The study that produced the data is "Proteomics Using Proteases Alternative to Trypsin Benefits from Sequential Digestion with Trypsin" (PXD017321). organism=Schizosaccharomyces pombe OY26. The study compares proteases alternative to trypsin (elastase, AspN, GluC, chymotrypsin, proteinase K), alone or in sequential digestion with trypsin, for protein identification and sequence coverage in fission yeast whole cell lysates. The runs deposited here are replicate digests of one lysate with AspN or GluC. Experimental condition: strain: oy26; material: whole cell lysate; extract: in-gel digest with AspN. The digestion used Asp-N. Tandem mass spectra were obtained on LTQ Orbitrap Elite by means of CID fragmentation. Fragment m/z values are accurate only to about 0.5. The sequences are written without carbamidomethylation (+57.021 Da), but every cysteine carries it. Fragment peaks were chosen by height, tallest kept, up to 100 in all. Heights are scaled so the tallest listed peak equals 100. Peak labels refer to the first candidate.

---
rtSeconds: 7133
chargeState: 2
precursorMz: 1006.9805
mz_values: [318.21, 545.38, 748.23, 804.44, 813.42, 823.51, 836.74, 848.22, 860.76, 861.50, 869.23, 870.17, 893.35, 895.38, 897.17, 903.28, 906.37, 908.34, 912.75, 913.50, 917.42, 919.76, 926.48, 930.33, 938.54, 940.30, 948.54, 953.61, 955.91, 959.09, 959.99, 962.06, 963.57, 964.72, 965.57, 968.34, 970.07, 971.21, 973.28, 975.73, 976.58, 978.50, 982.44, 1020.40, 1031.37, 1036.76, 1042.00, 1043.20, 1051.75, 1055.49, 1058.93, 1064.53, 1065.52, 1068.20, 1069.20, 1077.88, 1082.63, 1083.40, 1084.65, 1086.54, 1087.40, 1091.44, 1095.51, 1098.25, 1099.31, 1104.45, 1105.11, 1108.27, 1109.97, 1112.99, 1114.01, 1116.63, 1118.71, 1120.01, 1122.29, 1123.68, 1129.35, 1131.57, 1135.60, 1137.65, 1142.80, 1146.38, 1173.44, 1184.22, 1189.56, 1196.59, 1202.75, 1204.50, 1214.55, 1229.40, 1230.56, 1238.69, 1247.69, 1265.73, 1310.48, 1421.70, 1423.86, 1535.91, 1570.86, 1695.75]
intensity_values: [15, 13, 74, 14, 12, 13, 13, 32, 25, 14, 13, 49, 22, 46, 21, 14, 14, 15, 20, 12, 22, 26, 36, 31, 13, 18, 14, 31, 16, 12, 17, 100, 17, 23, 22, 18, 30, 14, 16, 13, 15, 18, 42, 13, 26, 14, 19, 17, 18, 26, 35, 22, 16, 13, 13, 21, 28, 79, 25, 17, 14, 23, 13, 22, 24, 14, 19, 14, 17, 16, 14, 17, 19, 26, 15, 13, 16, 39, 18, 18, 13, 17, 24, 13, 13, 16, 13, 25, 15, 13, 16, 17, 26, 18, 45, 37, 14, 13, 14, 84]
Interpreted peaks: 318.21 y3 | 748.23 y6 | 895.38 y7 | 982.44 y8 | 1083.40 y9 | 1196.59 y10 | 1310.48 y11 | 1570.86 y13 | 930.33 b8 | 1031.37 b9 | 1118.71 b10 | 1265.73 b11 | 1421.70 b12 | 1535.91 b13 | 1695.75 b14 | 848.22 b14^2 | 913.50 b8-17
First choice: DEVVFLNITSFRNCPMA
Match confidence: confident
Calculated mass: 2011.9496 Da | Precursor mass error: -1.5 ppm | Intensity explained: 27% | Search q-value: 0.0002 | Protein: Imidazole glycerol phosphate synthase hisHF (his4, O94303) | Protein positions: 284-300